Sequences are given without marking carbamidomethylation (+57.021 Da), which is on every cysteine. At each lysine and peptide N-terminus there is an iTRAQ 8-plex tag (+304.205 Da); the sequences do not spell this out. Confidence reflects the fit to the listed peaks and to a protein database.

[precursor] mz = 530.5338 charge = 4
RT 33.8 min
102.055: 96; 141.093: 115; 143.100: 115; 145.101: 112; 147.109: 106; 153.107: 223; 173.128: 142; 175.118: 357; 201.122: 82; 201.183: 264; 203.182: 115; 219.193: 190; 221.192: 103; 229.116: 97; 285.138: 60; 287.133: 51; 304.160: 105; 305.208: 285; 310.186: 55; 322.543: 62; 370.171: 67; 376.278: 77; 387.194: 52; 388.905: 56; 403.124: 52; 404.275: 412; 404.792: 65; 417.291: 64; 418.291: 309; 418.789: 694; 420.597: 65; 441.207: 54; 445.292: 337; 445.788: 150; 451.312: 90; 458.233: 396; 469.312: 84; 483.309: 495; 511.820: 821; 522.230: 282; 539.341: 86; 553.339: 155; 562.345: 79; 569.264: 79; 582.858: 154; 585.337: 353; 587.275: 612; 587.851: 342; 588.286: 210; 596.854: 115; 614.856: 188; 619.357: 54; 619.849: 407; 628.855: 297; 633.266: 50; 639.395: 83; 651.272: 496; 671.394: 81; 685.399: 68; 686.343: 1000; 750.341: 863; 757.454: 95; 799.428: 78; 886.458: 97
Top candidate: VKEGM(ox)SIVEAM(ox)ER
Confidence: 99%
Modifications: oxidation on M5 and oxidation on M11; Chemical formula: C75[13C]14H155N23[15N]2O29S2; Calculated monoisotopic mass: 2118.1274 Da; Cleavages seen: 11 of 12; Residues the ladder does not order: A10-M11
Fragment matches:
102.055: 96 Imm-E; 141.093: 115 ?; 143.100: 115 ?; 145.101: 112 ?; 147.109: 106 ?; 153.107: 223 ?; 173.128: 142 internal SI-CO; 175.118: 357 y1; 201.122: 82 internal SI; 201.183: 264 ?; 203.182: 115 ?; 219.193: 190 ?; 221.192: 103 ?; 229.116: 97 internal VE; 285.138: 60 ?; 287.133: 51 y2-NH3; 304.160: 105 y2; 305.208: 285 intact tag; 310.186: 55 ?; 322.543: 62 ?; 370.171: 67 ?; 376.278: 77 a1; 387.194: 52 y3-CH4SO; 388.905: 56 ?; 403.124: 52 ?; 404.275: 412 b1; 404.792: 65 ?; 417.291: 64 ?; 418.291: 309 ?; 418.789: 694 b2(2+); 420.597: 65 ?; 441.207: 54 ?; 445.292: 337 ?; 445.788: 150 ?; 451.312: 90 ?; 458.233: 396 y4-CH4SO; 469.312: 84 ?; 483.309: 495 b3(2+); 511.820: 821 b4(2+); 522.230: 282 y4; 539.341: 86 ?; 553.339: 155 ?; 562.345: 79 internal KE; 569.264: 79 ?; 582.858: 154 ?; 585.337: 353 b5(2+); 587.275: 612 y5-CH4SO; 587.851: 342 ?; 588.286: 210 y5-CH4SO+i; 596.854: 115 ?; 614.856: 188 ?; 619.357: 54 ?; 619.849: 407 b6-H2O(2+); 628.855: 297 b6(2+); 633.266: 50 y5-H2O; 639.395: 83 ?; 651.272: 496 y5; 671.394: 81 ?; 685.399: 68 b7(2+); 686.343: 1000 y6-CH4SO; 750.341: 863 y6; 757.454: 95 ?; 799.428: 78 y7-CH4SO; 886.458: 97 y8-CH4SO

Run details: Origin (species): Rattus rattus. Recorded for this sample: material: INS-1E insulinoma cells; strain: INS-1E. The enzyme used for digestion was trypsin. The measurements used LTQ Orbitrap Velos as the mass spectrometer and HCD for fragmentation.